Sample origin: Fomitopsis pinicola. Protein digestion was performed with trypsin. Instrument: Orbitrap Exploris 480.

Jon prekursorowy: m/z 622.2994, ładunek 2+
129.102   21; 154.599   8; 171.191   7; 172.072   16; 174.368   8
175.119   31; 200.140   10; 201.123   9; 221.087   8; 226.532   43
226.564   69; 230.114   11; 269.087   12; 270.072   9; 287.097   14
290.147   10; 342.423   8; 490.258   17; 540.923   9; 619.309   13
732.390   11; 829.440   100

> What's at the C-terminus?
Arginine, R.

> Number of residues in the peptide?
It has 11 residues.

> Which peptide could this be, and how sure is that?
GNDQPLETVDR (high, 99%)

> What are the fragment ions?
175.119 = y1 | 290.147 = y2 | 490.258 = y4 | 619.309 = y5 | 732.390 = y6 | 829.440 = y7 | 172.072 = b2 | 287.097 = b3 | 269.087 = b3-H2O | 270.072 = b3-NH3 | 201.123 = internal-TV

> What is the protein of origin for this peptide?
peptidylprolyl isomerase (FOMPIDRAFT_1045363, S8EJK1, Fomitopsis schrenkii), residues 213 to 223.

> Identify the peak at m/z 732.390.
That peak, m/z 732.390, is y6: the last 6 residues (LETVDR), charge 1+.

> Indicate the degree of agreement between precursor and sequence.
The calculated value is m/z 622.2993, and the resulting error is +0.2 ppm.